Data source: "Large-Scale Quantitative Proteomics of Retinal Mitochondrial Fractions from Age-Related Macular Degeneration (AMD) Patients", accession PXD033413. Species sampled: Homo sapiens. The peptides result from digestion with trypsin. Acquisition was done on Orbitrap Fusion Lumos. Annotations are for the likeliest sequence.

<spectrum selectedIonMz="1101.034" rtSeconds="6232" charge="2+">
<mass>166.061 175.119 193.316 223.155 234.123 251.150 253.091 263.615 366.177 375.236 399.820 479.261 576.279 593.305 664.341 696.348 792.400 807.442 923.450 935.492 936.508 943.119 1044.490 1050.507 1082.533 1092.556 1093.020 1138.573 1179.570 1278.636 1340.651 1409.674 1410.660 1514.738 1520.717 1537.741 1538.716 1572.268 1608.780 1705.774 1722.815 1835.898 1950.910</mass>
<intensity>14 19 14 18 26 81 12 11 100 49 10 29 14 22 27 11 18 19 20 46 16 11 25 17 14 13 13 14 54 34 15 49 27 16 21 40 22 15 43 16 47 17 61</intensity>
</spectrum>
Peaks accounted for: y1 +R 175.119; y3 +SL 375.236; y7 807.442; y8 +Q 935.492; y10 +ED 1179.570; y11 +V 1278.636; y12 +M 1409.674; y13 +Q 1537.741; y14 +A 1608.780; y15 +N 1722.815; y16 +I 1835.898; y17 +D 1950.910; y18^2 +H 1044.490; b2 +LH 251.150; b3 +D 366.177; b4 +I 479.261; b5 +N 593.305; b6 +A 664.341; b7 +Q 792.400; b8 +M 923.450; b10^2 +VE 576.279; y13-NH3 1520.717; y15-NH3 1705.774; a2 223.155; int HD 253.091
First choice: LHDINAQMVEDQGFLDSLR
Reliability: almost certain, 99%
Other contenders: n/a
Calculated mass: 2200.0583 Da
Share of listed intensity explained: 76%
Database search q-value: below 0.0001
Residues whose order the peaks leave open: G13-D16, S17-L18